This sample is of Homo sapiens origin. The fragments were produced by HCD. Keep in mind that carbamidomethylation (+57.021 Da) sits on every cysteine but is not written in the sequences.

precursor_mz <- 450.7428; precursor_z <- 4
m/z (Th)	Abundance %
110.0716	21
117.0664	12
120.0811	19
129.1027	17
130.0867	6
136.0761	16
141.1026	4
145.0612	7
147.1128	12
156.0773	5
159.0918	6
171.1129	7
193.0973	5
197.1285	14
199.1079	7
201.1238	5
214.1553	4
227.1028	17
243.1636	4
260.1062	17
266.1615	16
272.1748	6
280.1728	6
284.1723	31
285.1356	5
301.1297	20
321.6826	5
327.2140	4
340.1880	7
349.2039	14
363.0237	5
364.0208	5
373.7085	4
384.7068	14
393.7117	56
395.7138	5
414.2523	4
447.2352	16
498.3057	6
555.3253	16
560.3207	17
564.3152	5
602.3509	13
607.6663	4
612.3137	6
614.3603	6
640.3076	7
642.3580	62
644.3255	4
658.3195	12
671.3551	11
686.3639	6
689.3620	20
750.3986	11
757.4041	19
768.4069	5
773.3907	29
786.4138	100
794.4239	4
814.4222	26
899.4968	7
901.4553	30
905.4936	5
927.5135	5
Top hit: REKVEMQLPELYHK
Chance of being right: 0.99
Mods: none; Theoretical neutral mass: 1798.9400 Da; Mass error: +1.2 ppm; Matched intensity: 68%; Source protein: Voltage-gated potassium channel subunit beta-3 (KCNAB3, O43448); Location: 263-276; Residues whose order the peaks leave open: R1-V4
Fragment annotation: y(6) at 786.4138, b(5) at 642.3580, y(6)^2+ at 393.7117, y(2) at 284.1723, b(7) at 901.4553, b(6) at 773.3907, imm(H) at 110.0716, y(5) at 689.3620, YH internal at 301.1297, MQ internal at 260.1062, y(1)-18 at 129.1027, PE internal at 227.1028, y(4) at 560.3207, y(2)-18 at 266.1615, imm(Y) at 136.0761, y(3) at 447.2352, y(6)-18^2+ at 384.7068, y(1) at 147.1128, y(5)-18 at 671.3551, LPE internal at 340.1880, PE-28 internal at 199.1079, PELYH internal at 640.3076, y(7) at 899.4968, b(10)-17^2+ at 612.3137, y(1)-17 at 130.0867, a(5) at 614.3603, b(5)^2+ at 321.6826, y(6)-18 at 768.4069, y(10)^2+ at 644.3255